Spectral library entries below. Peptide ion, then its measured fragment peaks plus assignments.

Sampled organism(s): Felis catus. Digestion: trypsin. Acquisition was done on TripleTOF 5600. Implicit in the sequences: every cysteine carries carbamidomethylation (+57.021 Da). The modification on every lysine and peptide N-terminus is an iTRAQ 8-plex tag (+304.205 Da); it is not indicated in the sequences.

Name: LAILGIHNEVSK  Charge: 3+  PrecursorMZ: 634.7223
(110.073, 99) (imm(H)),
(136.078, 46),
(139.087, 20),
(141.094, 19),
(143.105, 25),
(145.105, 41),
(147.110, 13),
(149.117, 15),
(159.092, 11),
(163.111, 14),
(175.121, 20),
(201.185, 68),
(203.185, 37),
(205.190, 34),
(217.135, 11),
(219.195, 49),
(221.198, 26),
(223.202, 24),
(252.108, 20) (internal-HN),
(305.212, 51) (intact tag),
(323.231, 13),
(390.294, 10) (a1),
(404.284, 10),
(418.293, 71) (b1),
(440.274, 10),
(451.311, 100) (y1),
(452.272, 13),
(489.325, 91) (b2),
(489.348, 19),
(538.330, 28),
(538.350, 40) (y2),
(548.373, 17),
(550.380, 14),
(574.405, 11),
(574.426, 10) (a3),
(578.248, 10),
(598.385, 10),
(602.413, 68) (b3),
(637.408, 18),
(637.428, 20) (y3),
(649.334, 12),
(667.347, 23),
(667.375, 25),
(715.497, 21) (b4),
(766.456, 20) (y4),
(766.484, 10),
(772.496, 83),
(772.522, 69) (b5),
(772.562, 10),
(773.546, 10),
(799.478, 10),
(802.435, 10),
(830.428, 22),
(846.488, 12),
(880.488, 38),
(880.516, 15) (y5),
(885.586, 27),
(885.614, 49) (b6),
(1017.556, 18) (y6),
(1022.649, 19) (b7),
(1028.510, 10),
(1136.693, 15) (b8),
(1265.738, 18) (b9),
(1902.162, 69)
Reliability: firm

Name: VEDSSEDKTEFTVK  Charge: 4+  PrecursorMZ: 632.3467
(102.055, 8) (imm(E)),
(110.072, 9),
(129.105, 6),
(136.076, 7),
(139.088, 11),
(141.095, 11),
(143.105, 29),
(145.101, 14),
(145.110, 13),
(147.110, 12),
(149.117, 11),
(159.106, 7),
(160.088, 5),
(161.111, 6),
(162.096, 5),
(163.111, 6),
(173.131, 10),
(175.120, 5),
(201.184, 57),
(203.186, 24),
(205.191, 20),
(217.083, 5) (internal-SE),
(219.195, 41),
(221.195, 16),
(223.203, 15),
(227.065, 10) (internal-ED-H2O),
(231.102, 13),
(245.079, 6) (internal-ED),
(249.128, 9),
(305.211, 44) (intact tag),
(323.215, 5),
(376.284, 6) (a1),
(388.291, 6),
(404.280, 64) (b1),
(451.319, 100) (y1),
(452.311, 10),
(452.330, 10),
(533.321, 30) (b2),
(550.364, 14),
(550.388, 43) (y2),
(648.337, 44),
(648.358, 37) (b3),
(651.416, 11),
(651.440, 14) (y3),
(717.377, 16) (b4-H2O),
(735.358, 7),
(735.383, 15) (b4),
(778.411, 6),
(791.422, 6) (b9-H2O^2+),
(798.477, 14),
(798.511, 13) (y4),
(804.383, 7),
(804.411, 7) (b5-H2O),
(822.397, 9),
(822.420, 9) (b5),
(864.940, 14) (b10^2+),
(951.454, 9) (b6),
(1066.458, 6),
(1066.485, 8) (b7),
(1066.516, 6),
(1263.638, 8),
(1470.782, 5) (a8),
(1498.798, 14) (b8),
(1599.811, 6) (b9)
Reliability: firm

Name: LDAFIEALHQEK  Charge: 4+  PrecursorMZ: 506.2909
(110.072, 43) (imm(H)),
(136.076, 28),
(139.085, 9),
(141.093, 7),
(143.097, 9),
(143.111, 14),
(143.120, 6),
(145.103, 14),
(147.109, 8),
(149.117, 6),
(155.093, 6),
(171.113, 9),
(185.129, 7),
(201.087, 6),
(201.182, 22),
(203.184, 9),
(205.190, 11),
(215.141, 7),
(219.195, 16),
(221.194, 5),
(223.202, 7),
(233.165, 11),
(243.135, 12),
(249.098, 5),
(249.161, 7),
(251.149, 8),
(266.126, 11),
(270.181, 6),
(277.157, 7),
(304.225, 5),
(305.209, 23),
(305.210, 15) (intact tag),
(314.174, 9),
(348.193, 5),
(376.283, 8),
(404.278, 53),
(418.294, 28) (b1),
(423.239, 15) (y4^2+),
(433.217, 5),
(451.231, 7) (internal-EALH),
(451.315, 36) (y1),
(517.362, 21),
(533.321, 100) (b2),
(576.366, 5) (a3),
(580.323, 6),
(580.355, 22) (y2),
(588.364, 5),
(588.375, 5),
(604.355, 53) (b3),
(605.371, 6),
(645.420, 28),
(690.395, 8) (y3-H2O),
(691.380, 12) (y3-NH3),
(708.399, 7),
(708.429, 9),
(723.424, 5) (a4),
(751.425, 21) (b4),
(762.434, 5),
(808.491, 7),
(809.443, 10),
(833.474, 7),
(845.460, 5) (y4),
(845.495, 5),
(932.541, 5)
Reliability: firm